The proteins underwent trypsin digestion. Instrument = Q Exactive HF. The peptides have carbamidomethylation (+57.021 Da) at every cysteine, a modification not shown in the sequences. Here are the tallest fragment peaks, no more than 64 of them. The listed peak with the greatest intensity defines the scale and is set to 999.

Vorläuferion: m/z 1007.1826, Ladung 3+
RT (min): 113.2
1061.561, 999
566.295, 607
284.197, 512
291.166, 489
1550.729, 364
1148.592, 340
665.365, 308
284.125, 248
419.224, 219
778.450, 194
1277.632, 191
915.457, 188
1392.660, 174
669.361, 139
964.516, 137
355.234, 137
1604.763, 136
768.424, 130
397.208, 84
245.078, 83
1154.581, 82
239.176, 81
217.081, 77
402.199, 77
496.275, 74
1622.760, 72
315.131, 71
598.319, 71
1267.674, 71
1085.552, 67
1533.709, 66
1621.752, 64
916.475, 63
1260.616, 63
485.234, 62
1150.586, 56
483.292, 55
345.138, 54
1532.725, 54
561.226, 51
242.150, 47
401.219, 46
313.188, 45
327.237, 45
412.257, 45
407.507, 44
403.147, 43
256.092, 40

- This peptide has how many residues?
  Length: 31 residues.

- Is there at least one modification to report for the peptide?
  Yes; oxidation on M10.

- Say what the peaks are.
  217.081 internal TD; 242.150 internal LAG; 245.078 internal DE; 284.125 internal PGE; 284.197 b3; 291.166 y3; 315.131 internal AGAD; 327.237 a4; 345.138 internal AGTD; 355.234 b4; 397.208 internal PGEI; 401.219 y4-H2O; 402.199 y4-NH3; 403.147 internal GTDE; 412.257 b5; 419.224 y4; 483.292 b6; 496.275 internal PGEIV; 566.295 y5; 598.319 b7; 665.365 y6; 669.361 b8; 768.424 b9; 778.450 y7; 915.457 b10; 964.516 y9; 1061.561 y10; 1085.552 b12; 1148.592 y11; 1154.581 b13-H2O; 1260.616 y12-NH3; 1267.674 b14-H2O; 1277.632 y12; 1392.660 y13; 1532.725 y15-H2O; 1533.709 y15-NH3; 1550.729 y15; 1621.752 y16; 1622.760 y16 13C

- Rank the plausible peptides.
  ALVAGADAVM(+15.99)LGSLLAGTDESPGEIVFQSGK
Match probability: 0.99